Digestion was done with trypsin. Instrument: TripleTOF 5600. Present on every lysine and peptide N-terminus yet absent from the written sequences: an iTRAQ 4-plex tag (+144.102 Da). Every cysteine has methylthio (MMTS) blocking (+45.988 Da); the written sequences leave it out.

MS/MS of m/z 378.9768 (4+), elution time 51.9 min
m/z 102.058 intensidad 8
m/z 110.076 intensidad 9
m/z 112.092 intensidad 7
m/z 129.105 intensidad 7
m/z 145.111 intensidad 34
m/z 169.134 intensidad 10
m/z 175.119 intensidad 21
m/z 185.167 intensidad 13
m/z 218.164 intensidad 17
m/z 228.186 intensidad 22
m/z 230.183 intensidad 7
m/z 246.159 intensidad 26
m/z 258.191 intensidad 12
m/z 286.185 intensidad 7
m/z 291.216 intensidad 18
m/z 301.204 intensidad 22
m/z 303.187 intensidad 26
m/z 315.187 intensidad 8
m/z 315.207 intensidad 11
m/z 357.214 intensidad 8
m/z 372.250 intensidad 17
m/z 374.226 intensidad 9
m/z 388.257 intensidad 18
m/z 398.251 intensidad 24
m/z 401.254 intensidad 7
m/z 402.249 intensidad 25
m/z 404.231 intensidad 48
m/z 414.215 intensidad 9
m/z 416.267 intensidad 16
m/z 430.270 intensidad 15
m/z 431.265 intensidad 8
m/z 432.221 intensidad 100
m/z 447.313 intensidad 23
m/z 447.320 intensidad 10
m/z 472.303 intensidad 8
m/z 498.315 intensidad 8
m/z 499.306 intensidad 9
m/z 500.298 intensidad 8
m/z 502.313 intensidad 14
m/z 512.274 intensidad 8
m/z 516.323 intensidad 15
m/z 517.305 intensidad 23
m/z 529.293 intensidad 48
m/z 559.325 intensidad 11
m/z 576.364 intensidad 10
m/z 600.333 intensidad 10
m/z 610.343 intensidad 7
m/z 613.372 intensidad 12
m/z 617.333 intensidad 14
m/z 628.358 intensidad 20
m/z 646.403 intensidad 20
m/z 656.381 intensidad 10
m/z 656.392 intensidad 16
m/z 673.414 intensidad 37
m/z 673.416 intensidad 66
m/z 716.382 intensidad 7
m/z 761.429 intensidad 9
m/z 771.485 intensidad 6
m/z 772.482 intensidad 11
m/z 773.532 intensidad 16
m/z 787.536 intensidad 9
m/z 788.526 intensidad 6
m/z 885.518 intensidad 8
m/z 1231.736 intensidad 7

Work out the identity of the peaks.
| m/z | ion |
|---|---|
| 432.221 | b3 |
| 404.231 | a3 |
| 673.414 | y4 |
| 145.111 | cleaved tag |
| 246.159 | b1 |
| 447.313 | y2 |
| 175.119 | y1 |
| 218.164 | a1 |
| 559.325 | y3-NH3 |
| 772.482 | y5 |
| 576.364 | y3 |
| 656.381 | y4-NH3 |
| 414.215 | b3-H2O |
| 610.343 | b5-H2O |

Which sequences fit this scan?
- TGEPVLVPEKR (0.99)

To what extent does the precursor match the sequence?
Calculated m/z: 378.9802; error: -8.9 ppm.

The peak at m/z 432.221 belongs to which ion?
Ion: b3. m/z: 432.221. Corresponds to the first 3 residues (TGE), charge 1+.

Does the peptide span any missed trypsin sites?
The chain stayed uncut after K10, which makes 1.

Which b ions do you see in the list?
b1 and b3.